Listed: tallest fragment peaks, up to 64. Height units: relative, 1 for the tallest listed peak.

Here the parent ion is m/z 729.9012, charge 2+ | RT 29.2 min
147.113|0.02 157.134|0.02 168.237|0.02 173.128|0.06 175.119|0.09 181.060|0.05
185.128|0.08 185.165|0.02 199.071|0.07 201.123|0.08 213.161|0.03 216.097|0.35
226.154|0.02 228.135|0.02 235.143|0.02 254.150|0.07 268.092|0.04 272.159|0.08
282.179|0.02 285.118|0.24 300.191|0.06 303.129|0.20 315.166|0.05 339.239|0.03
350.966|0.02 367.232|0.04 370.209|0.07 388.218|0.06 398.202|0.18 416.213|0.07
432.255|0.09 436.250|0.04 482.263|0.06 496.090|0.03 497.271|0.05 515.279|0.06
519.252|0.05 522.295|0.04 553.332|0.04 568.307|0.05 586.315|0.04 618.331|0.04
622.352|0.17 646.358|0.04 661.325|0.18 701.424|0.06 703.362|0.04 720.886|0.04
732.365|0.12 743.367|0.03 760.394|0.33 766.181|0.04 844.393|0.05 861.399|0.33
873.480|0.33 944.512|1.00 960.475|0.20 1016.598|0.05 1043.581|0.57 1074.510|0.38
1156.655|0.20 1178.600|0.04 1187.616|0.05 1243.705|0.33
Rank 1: SQSLVALVNDKER
Confidence: 0.99
Chemical formula: C61H107N19O22
Theoretical neutral mass: 1457.7838 Da
Share of listed intensity explained: 66%
Marked peaks: 175.119 (y1) | 432.255 (y3) | 661.325 (y5) | 760.394 (y6) | 873.480 (y7) | 944.512 (y8) | 1043.581 (y9) | 522.295 (y9^2) | 1243.705 (y11) | 622.352 (y11^2) | 216.097 (b2) | 303.129 (b3) | 416.213 (b4) | 515.279 (b5) | 586.315 (b6) | 743.367 (y6-17) | 199.071 (b2-17) | 285.118 (b3-18) | 398.202 (b4-18) | 497.271 (b5-18) | 568.307 (b6-18) | 388.218 (a4) | 720.886 (precursor-18^2) | 173.128 (int SL-28) | 185.165 (int LV-28) | 201.123 (int SL) | 213.161 (int LV) | 282.179 (int SLV-18) | 300.191 (int SLV)
Another precursor seems to contribute: LASINVENVETNR (2+, m/z 729.88): 185.128 (b2) | 272.159 (b3) | 519.252 (y4) | 732.365 (y6) | 861.399 (y7) | 960.475 (y8) | 1074.510 (y9)

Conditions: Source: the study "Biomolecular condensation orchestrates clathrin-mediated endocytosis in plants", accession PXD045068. Taxon: Arabidopsis thaliana. Digested with trypsin. MS/MS acquired on Q Exactive.